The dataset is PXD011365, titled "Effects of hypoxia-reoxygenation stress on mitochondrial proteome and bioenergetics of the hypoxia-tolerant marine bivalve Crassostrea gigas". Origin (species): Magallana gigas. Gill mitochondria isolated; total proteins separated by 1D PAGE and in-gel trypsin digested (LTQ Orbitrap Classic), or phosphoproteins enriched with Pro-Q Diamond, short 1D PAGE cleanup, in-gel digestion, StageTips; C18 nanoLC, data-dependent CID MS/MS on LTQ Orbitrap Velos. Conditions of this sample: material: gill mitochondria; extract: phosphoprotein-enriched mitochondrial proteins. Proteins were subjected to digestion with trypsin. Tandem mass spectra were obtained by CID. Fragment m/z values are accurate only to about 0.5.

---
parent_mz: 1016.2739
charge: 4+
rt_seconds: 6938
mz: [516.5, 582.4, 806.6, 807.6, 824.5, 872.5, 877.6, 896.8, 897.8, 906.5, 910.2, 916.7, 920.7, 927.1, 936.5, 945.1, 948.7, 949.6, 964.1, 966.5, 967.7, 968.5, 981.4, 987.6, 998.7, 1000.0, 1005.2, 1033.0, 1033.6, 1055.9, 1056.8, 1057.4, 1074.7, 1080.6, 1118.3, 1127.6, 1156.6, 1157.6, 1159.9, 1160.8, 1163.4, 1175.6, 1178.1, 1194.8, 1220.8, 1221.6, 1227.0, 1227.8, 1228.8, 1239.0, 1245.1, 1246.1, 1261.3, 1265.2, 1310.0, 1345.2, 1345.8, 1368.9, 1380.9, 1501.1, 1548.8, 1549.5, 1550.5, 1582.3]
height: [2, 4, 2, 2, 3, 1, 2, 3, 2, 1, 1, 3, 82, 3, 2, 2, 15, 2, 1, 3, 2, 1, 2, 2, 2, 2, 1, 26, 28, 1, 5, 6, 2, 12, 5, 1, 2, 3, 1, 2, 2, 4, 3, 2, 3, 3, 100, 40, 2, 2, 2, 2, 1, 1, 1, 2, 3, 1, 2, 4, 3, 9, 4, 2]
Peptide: GLTLPGGDIAAPPAAAPTGDHIEKPNNEISGIDLQDLQQK - 0.99
Modified residues: none
Chemical formula: C176H285N49O61
Explained intensity: 59%
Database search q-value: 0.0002
Order taken from the database: G1-L4, P5-I9, P17-T18, G19-S30, G31-I32, D33-D36, L37-K40
Interpreted peaks: {"516.5": "y4", "987.6": "y8", "1157.6": "y10", "1246.1": "y22^2", "1345.2": "y24^2", "920.7": "y25^3", "1548.8": "y29^2", "1033.0": "y29^3", "1080.6": "y31^3", "1227.0": "y36^3", "824.5": "b9", "966.5": "b11", "1160.8": "b13", "877.6": "b10-H2O", "948.7": "b11-H2O", "949.6": "b11-H2O isotope"}